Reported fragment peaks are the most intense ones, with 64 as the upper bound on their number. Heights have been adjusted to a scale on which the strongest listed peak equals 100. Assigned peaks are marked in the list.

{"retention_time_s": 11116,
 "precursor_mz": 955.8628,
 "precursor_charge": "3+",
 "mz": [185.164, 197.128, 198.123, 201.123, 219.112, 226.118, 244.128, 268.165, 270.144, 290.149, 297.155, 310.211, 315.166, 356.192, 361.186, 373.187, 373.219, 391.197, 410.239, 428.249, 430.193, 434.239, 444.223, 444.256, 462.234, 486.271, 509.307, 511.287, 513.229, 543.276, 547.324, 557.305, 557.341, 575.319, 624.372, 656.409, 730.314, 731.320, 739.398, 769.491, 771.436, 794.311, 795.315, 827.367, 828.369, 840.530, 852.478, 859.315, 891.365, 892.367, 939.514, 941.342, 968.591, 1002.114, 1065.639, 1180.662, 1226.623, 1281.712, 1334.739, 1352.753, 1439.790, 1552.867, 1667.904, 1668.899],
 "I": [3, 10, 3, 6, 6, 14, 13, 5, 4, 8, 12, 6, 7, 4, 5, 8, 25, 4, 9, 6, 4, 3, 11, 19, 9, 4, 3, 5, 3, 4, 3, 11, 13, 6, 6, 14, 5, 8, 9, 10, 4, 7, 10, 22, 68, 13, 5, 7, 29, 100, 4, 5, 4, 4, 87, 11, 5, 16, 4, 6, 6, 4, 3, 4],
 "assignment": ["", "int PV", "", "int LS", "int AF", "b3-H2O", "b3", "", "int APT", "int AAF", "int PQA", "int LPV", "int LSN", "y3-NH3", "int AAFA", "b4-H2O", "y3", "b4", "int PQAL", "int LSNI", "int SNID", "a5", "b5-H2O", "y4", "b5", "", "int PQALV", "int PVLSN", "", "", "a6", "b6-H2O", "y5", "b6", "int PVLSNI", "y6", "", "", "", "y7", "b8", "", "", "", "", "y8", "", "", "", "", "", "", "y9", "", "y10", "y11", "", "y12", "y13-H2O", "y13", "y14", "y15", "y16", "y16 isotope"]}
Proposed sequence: TAAFALPVLSNIDLSATDPQALVLAPTR 99%
Mods: none
Chemical formula: C129H213N33O40
Intensity explained: 58%
Cleavages seen: 19 of 27
Protein: ATP-dependent RNA helicase DeaD (deaD-1, Q8KET5)
Protein positions: 78-105
Species: Chlorobaculum tepidum
Neutral mass: 2864.567 Da

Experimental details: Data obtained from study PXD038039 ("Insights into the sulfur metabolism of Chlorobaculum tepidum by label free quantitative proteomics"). This sample is of Chlorobaculum tepidum TLS origin. For digestion, trypsin was used. Dissociation method: HCD.